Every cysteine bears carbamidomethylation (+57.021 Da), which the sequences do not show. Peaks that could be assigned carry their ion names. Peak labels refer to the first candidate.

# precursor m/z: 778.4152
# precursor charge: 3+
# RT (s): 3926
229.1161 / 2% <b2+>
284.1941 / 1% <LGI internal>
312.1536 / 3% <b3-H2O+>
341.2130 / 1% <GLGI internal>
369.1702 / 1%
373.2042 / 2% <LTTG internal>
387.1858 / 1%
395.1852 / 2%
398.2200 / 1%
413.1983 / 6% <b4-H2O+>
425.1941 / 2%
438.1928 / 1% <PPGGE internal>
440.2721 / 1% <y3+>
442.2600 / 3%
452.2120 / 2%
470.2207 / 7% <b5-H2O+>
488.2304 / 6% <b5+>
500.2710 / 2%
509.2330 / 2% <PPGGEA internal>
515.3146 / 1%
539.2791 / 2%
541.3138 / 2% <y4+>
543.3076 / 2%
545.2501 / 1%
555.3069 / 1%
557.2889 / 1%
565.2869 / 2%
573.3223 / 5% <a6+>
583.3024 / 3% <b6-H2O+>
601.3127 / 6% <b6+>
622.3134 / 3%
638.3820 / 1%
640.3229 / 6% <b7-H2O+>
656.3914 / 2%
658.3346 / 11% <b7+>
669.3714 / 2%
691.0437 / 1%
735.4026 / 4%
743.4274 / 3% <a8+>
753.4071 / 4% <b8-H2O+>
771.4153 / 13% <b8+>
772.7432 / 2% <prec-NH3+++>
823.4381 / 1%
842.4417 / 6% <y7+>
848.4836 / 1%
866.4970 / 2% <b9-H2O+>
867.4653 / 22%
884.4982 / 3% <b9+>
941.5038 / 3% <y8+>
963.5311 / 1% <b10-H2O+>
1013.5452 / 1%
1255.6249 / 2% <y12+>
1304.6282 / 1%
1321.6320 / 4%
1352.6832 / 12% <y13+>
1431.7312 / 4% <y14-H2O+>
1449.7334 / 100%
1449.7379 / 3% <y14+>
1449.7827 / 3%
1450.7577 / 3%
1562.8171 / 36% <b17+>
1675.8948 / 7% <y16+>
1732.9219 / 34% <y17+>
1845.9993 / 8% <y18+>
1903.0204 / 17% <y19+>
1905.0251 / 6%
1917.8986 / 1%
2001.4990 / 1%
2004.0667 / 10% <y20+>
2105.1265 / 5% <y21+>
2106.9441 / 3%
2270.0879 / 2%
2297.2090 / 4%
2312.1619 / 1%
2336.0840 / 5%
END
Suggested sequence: DLTTGLGILPPGGEAVATETHRK - 99%
Modified residues: none | Monoisotopic mass: 2332.2387 Da | Backbone bonds with an ion: 15 of 22 | Source protein: Oviduct-specific glycoprotein (OVGP1, Q28042) | Species: Bos taurus | Neutral mass: 2332.224 Da

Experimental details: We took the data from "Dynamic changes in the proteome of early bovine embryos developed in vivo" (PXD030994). The analysed material came from Bos taurus. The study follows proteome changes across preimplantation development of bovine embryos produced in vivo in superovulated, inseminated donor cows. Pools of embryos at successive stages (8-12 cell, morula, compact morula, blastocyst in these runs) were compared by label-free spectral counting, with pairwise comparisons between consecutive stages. Sample conditions: strain: Holstein (donor dams); material: pooled embryos; setting: developed in vivo; time: 8-12 cell stage. Peptides were generated by digestion with trypsin. Measurements were performed with timsTOF Pro as the instrument.